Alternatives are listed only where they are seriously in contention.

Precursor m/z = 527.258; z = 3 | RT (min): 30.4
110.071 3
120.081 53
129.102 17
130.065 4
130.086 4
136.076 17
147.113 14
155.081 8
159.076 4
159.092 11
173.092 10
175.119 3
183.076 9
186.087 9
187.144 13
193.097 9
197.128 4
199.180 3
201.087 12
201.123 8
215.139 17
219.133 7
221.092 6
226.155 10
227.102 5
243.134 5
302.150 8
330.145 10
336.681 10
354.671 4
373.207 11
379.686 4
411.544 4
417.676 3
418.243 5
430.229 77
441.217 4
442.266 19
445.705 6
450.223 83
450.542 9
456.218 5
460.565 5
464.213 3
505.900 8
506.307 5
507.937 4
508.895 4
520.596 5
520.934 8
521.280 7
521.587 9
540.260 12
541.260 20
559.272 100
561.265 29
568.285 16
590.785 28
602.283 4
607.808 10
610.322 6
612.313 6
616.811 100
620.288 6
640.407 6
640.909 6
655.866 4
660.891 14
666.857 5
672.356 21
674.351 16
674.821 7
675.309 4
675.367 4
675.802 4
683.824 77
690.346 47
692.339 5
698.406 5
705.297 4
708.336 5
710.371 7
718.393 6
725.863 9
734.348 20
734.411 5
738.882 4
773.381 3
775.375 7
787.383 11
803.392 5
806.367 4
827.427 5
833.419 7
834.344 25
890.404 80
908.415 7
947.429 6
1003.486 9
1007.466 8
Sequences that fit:
  EAFPKGYDIEGPEK, probability 99%
PTMs: none; Elemental formula: C72H106N16O24; Matched intensity: 60%; Residues the ladder does not order: G6-Y7, P12-E13
What each peak is: 120.081 imm. F | 129.102 y1-H2O | 130.086 y1-NH3 | 136.076 imm. Y | 147.113 y1 | 155.081 internal-GP | 173.092 a2 | 183.076 b2-H2O | 193.097 internal-GY-CO | 201.087 b2 | 215.139 internal-IE-CO | 221.092 internal-GY | 226.155 internal-PK | 227.102 internal-PE | 243.134 internal-IE | 330.145 b3-H2O | 336.681 y6++ | 373.207 y3 | 411.544 y11+++ | 430.229 y4 | 445.705 b8-H2O++ | 460.565 y12+++ | 464.213 internal-KGYD | 521.587 p-NH3+++ | 541.260 y5-H2O | 559.272 y5 | 561.265 internal-PKGYD | 568.285 y10++ | 607.808 y11-H2O++ | 612.313 b6-H2O | 616.811 y11++ | 672.356 y6 | 674.351 internal-PKGYDI | 690.346 y12++ | 725.863 y13++ | 775.375 b7-H2O | 787.383 y7 | 890.404 b8-H2O | 908.415 b8 | 1003.486 b9-H2O | 1007.466 y9

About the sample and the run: Conditions of this sample: run type: standard. Fragmentation mode: HCD. Material: synthetic peptides.